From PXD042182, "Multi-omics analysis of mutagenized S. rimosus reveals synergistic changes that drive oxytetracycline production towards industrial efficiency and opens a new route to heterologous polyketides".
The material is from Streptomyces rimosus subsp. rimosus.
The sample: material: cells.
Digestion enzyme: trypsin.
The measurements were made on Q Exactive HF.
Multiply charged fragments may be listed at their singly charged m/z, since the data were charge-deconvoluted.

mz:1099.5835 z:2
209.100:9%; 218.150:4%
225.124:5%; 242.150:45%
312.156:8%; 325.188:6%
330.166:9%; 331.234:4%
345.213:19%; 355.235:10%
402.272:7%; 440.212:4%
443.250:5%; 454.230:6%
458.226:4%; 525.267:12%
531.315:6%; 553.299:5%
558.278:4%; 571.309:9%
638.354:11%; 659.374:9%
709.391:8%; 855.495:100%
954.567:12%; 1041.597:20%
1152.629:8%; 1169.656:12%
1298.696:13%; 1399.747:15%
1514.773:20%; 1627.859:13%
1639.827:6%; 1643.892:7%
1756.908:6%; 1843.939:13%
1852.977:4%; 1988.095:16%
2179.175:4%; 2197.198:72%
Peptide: IQISELDTEQSVPVQEALAK
Estimated probability: 99%
Next best: none found
Mods: none; Theoretical neutral mass: 2197.1478 Da; Precursor mass error: +2.1 ppm; Bonds covered: 16 of 19; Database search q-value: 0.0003; From protein: Protein-export membrane protein SecF (secF, A0ABY3ZA71); Protein positions: 96-115; Protein's organism: Streptomyces rimosus; Residues whose order the peaks leave open: I1-Q2, P13-V14, A19-K20
Labelled peaks: 855.495 is y8 | 242.150 is b2 | 1041.597 is y10 | 1514.773 is y14 | 1399.747 is y13 | 1843.939 is y17 | 1298.696 is y12 | 1627.859 is y15 | 1169.656 is y11 | 525.267 is int(PVQEA) | 954.567 is y9 | 638.354 is int(PVQEAL) | 355.235 is b3 | 571.309 is b5 | 659.374 is y6 | 330.166 is int(ISE) | 312.156 is int(ISE-H2O) | 1152.629 is y11-NH3 | 402.272 is y4 | 1756.908 is y16 | 454.230 is int(PVQE) | 531.315 is y5 | 325.188 is int(PVQ) | 225.124 is b2-NH3 | 553.299 is b5-H2O | 443.250 is int(ISEL) | 458.226 is int(QISE) | 331.234 is y3 | 218.150 is y2